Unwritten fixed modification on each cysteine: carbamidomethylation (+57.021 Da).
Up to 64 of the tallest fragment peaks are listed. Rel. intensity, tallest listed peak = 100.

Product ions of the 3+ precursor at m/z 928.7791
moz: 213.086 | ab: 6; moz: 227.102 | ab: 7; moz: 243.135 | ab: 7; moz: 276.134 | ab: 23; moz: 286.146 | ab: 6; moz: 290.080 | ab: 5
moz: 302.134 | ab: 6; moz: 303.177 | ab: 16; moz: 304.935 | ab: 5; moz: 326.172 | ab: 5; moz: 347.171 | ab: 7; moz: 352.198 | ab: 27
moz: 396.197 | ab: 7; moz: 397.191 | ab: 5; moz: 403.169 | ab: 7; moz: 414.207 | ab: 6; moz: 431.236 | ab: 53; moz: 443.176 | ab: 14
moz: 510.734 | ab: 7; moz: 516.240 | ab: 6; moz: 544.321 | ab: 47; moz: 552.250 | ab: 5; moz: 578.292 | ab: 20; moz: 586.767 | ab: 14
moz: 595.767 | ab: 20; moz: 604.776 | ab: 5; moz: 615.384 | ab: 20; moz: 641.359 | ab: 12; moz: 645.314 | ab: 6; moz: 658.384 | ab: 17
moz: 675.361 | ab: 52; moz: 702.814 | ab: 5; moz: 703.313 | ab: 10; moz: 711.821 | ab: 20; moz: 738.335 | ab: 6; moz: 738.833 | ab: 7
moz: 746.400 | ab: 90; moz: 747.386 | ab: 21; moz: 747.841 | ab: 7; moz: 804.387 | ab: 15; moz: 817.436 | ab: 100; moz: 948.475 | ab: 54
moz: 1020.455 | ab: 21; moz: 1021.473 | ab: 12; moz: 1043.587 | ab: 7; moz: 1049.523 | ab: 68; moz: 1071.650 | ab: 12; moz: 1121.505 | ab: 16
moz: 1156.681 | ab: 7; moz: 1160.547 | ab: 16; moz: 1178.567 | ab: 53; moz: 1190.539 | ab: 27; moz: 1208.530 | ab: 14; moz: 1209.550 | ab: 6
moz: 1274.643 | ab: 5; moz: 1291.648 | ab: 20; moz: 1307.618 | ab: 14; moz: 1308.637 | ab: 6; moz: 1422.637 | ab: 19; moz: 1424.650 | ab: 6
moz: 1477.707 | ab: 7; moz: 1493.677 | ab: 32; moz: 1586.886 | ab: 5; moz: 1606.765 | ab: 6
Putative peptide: TIHPEPETDTSVDALETMAAMIQQR
Conf.: very strong
Theoretical neutral mass: 2783.3106 Da | Precursor mass error: +1.7 ppm | Explained intensity: 78% | Bonds covered: 18 of 24 | Observed mass: 2783.315 Da
Labelled peaks:
- 817.436: y7
- 746.400: y6
- 1049.523: y9
- 948.475: y8
- 431.236: y3
- 1178.567: y10
- 675.361: y5
- 544.321: y4
- 1493.677: b14
- 1190.539: b11-H2O
- 352.198: b3
- 1020.455: b9
- 595.767: b11-H2O 2+
- 1291.648: y11
- 711.821: b13 2+
- 578.292: b5
- 1422.637: b13
- 1160.547: y10-H2O
- 1121.505: b10
- 303.177: y2
- 804.387: b7
- 443.176: int(PETD)
- 1307.618: b12
- 1208.530: b11
- 738.833: b14-H2O 2+ 13C
- 243.135: int(LE)
- 1477.707: y13
- 510.734: b9 2+
- 227.102: int(PE)
- 738.335: b14-H2O 2+
- 1606.765: b15
- 414.207: y3-NH3
- 302.134: int(SVD)
- 604.776: b11 2+
- 552.250: b10-H2O 2+
- 702.814: b13-H2O 2+

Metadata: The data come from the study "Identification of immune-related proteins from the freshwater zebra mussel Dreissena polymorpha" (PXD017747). The sample comes from Dreissena polymorpha. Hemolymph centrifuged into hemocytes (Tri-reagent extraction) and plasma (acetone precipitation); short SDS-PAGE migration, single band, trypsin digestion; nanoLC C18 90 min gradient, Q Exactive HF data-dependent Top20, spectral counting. Digest: trypsin. Data acquired on Q Exactive HF.